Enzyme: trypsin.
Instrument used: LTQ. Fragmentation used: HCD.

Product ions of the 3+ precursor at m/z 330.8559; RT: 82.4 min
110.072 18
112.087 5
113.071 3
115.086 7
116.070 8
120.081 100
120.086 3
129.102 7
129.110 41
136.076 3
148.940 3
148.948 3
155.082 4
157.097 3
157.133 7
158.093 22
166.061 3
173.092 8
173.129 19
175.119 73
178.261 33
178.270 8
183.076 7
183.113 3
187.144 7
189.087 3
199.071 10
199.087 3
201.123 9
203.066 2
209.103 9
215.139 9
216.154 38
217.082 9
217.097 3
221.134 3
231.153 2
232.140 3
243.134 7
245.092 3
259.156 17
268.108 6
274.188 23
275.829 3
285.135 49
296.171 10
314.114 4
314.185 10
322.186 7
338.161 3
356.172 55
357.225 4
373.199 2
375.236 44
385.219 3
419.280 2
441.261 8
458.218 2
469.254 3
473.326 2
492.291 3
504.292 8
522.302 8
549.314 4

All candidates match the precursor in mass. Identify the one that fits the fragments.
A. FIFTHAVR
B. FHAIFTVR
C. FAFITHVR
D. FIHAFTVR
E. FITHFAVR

The peptide is FHAIFTVR (B). Matches (b and y ions) = 2 for A, 7 for B, 2 for C, 5 for D and 3 for E.

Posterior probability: 99%
Ion assignments:
- 110.072: immonium H
- 112.087: immonium R-NH3
- 120.081: immonium F
- 158.093: y1-NH3
- 173.129: int(TV-CO)
- 175.119: y1
- 183.113: int(TV-H2O)
- 201.123: int(TV)
- 209.103: int(HA)
- 274.188: y2
- 285.135: b2
- 322.186: int(HAI)
- 338.161: b3-H2O
- 356.172: b3
- 357.225: y3-H2O
- 375.236: y3
- 441.261: a4
- 469.254: b4
- 504.292: y4-H2O
- 522.302: y4